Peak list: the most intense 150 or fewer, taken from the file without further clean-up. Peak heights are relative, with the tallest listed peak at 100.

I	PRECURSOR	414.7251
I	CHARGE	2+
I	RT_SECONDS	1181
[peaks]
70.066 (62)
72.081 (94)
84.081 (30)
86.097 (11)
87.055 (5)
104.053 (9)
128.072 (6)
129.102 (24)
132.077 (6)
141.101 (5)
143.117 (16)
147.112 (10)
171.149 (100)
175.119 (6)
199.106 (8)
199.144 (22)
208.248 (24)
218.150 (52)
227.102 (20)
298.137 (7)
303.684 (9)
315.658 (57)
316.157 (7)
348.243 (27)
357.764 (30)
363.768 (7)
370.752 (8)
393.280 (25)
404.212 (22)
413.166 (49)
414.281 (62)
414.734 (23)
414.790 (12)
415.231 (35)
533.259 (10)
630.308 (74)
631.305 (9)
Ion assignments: 147.11 -> y1 +K, 218.15 -> y2 +A, 404.21 -> y4 +AD, 533.26 -> y5 +E, 630.31 -> y6 +P, 315.66 -> y6 2+, 199.14 -> b2 +VV, 129.10 -> y1-H2O, 171.15 -> a2, 199.11 -> PE-CO internal, 227.10 -> PE internal, 298.14 -> PEA internal, 413.17 -> PEAD internal, 70.07 -> immonium P, 72.08 -> immonium V, 84.08 -> immonium K-NH3, 316.16 -> y6 2+ M+1, 631.31 -> y6 M+1
Sequence: VVPEADAK - confident
Monoisotopic mass: 827.4389 Da; Explained intensity: 67%; Bond coverage: 5 of 7; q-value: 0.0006; Precursor neutral mass: 827.436 Da

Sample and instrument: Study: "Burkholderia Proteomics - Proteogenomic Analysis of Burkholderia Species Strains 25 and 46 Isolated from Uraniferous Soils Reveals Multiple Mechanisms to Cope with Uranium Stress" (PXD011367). Species of origin: Burkholderia sp. H5.7(2011). The sample: strain: SRS-46; genome: SAMN08567954; material: cells; treatment: untreated (no uranium); dose: 0 µM uranium; time: 1 day; medium: 4 M medium with 0.04% yeast extract. For digestion, trypsin was used. The instrument used was Q Exactive.